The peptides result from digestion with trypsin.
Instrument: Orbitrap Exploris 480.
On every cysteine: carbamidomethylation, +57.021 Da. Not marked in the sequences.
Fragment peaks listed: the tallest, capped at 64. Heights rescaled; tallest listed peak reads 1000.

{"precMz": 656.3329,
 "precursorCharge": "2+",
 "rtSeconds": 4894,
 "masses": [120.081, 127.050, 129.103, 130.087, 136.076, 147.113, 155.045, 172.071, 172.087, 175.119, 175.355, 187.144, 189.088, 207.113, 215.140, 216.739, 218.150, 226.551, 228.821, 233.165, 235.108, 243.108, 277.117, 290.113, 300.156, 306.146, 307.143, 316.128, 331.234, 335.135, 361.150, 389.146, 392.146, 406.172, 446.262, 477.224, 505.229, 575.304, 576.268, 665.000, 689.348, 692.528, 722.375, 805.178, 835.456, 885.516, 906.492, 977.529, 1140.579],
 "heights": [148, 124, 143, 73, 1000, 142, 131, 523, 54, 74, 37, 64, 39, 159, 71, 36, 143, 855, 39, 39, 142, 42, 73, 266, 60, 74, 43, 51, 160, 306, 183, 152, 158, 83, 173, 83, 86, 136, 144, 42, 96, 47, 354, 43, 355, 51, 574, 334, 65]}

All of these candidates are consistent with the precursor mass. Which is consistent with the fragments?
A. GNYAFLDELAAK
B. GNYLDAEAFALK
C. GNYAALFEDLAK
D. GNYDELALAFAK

It is C, GNYAALFEDLAK. The matched b and y ions number 8 for A, 6 for B, 12 for C and 6 for D.

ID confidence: 99%
Fragment matches: 120.081 imm F, 129.103 y1-H2O, 130.087 y1-NH3, 136.076 imm Y, 147.113 y1, 155.045 b2-NH3, 172.071 b2, 207.113 internal-YA-CO, 218.150 y2, 235.108 internal-YA, 277.117 internal-FE, 300.156 internal-DLA, 306.146 internal-YAA, 307.143 a3, 331.234 y3, 335.135 b3, 389.146 b4-NH3, 392.146 internal-FED, 406.172 b4, 446.262 y4, 505.229 internal-LFED, 575.304 y5, 722.375 y6, 835.456 y7, 906.492 y8, 977.529 y9